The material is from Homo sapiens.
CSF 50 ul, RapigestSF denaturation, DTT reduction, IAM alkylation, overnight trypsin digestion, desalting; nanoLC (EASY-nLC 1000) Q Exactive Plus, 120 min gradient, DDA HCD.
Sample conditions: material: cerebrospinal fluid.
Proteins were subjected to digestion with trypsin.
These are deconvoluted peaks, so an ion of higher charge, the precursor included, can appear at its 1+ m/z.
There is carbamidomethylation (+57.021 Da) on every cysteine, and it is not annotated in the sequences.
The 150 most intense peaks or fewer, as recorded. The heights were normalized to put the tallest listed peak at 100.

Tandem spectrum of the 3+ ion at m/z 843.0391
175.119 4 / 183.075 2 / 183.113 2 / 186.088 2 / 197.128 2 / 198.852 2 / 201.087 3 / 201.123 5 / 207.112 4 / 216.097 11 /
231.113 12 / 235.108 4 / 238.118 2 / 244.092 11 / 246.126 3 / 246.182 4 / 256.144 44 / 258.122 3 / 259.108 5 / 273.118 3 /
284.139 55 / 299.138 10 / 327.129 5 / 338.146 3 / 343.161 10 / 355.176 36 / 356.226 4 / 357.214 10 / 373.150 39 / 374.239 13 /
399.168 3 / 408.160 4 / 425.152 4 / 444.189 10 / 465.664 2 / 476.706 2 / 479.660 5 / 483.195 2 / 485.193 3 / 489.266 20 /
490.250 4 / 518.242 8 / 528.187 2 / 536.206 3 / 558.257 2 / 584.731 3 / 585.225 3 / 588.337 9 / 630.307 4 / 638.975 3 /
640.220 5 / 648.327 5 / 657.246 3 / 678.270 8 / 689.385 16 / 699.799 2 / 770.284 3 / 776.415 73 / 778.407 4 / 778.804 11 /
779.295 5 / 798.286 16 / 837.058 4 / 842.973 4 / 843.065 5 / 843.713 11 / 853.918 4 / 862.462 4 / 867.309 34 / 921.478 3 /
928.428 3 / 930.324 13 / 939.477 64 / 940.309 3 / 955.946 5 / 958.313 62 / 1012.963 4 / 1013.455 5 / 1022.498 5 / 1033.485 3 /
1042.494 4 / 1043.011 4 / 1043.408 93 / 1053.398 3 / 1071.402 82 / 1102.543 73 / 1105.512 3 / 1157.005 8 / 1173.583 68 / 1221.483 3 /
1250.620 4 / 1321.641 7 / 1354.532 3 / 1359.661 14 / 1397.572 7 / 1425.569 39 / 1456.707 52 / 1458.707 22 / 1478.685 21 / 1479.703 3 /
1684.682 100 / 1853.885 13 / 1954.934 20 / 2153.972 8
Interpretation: SGAGTEDSACIPWAYYSTVDQVK and a sodium ion in place of a proton (+21.982 Da), position not fixed by the fragments (confidence 0.90)
Taxon: Homo sapiens | Observed mass: 2526.095 Da
Marked peaks: a11 at 1043.408, b11 at 1071.402, y7 at 776.415, y9 at 1102.543, y10 at 1173.583, y8 at 939.477, b10 at 958.313, PW internal at 284.139, y12 at 1456.707, PW-CO internal at 256.144, b14 at 1425.569, PWA internal at 355.176, y4 at 489.266, b9 at 798.286, y6 at 689.385, y11 at 1359.661, a10 at 930.324, y3 at 374.239, DQ internal at 244.092, b3 at 216.097, VDQ internal at 343.161, y3-NH3 at 357.214, y5 at 588.337, PWAY internal at 518.242, y18 at 2153.972, a14 at 1397.572, b7 at 640.220, TV internal at 201.123, y17++ at 1012.963, AY-CO internal at 207.112, AY internal at 235.108, y2 at 246.182, b13 at 1354.532, b11-H2O at 1053.398, WA internal at 258.122, b4 at 273.118, b6-H2O at 485.193, b10-H2O at 940.309, y8-H2O at 921.478, GAG internal at 186.088, TV-H2O internal at 183.113